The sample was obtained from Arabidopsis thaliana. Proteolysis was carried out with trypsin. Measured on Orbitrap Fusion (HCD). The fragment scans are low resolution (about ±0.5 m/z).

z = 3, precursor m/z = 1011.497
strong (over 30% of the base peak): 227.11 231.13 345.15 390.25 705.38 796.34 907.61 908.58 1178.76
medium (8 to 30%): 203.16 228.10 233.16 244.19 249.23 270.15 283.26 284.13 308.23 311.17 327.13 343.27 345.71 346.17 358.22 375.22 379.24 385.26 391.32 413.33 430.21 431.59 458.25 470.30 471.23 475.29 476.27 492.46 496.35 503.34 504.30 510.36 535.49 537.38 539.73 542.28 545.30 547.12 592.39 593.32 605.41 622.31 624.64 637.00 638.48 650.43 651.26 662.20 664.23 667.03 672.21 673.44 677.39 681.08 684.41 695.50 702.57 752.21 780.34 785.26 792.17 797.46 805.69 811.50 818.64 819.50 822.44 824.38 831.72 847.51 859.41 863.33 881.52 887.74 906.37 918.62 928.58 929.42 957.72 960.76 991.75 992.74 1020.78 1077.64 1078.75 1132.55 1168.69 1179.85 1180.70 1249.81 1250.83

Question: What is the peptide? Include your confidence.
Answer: TENLPEYIFYDGPPFATGLPHYGHILA, confident, 99%

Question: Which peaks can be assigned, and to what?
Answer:
m/z 203.16: y2
m/z 227.11: y4 2+
m/z 231.13: b2
m/z 327.13: b3-H2O
m/z 345.15: b3
m/z 458.25: b4
m/z 510.36: y5
m/z 673.44: y6
m/z 684.41: b6
m/z 796.34: y15 2+
m/z 847.51: b7
m/z 907.61: y8
m/z 908.58: y8 13C
m/z 1077.64: y10
m/z 1078.75: y10 13C
m/z 1178.76: y11
m/z 1179.85: y11 13C
m/z 1249.81: y12
m/z 1250.83: y12 13C

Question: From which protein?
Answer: Isoleucine--tRNA ligase, cytoplasmic (At4g10320, F4JLM5), residues 36 to 62 (shared; other genes: 4).

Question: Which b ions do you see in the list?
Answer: b2, b3, b4, b6 and b7.

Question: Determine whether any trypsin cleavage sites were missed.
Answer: Missed cleavages: none.

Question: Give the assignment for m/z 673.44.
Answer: m/z 673.44 = y6; the last 6 residues (YGHILA), charge 1+.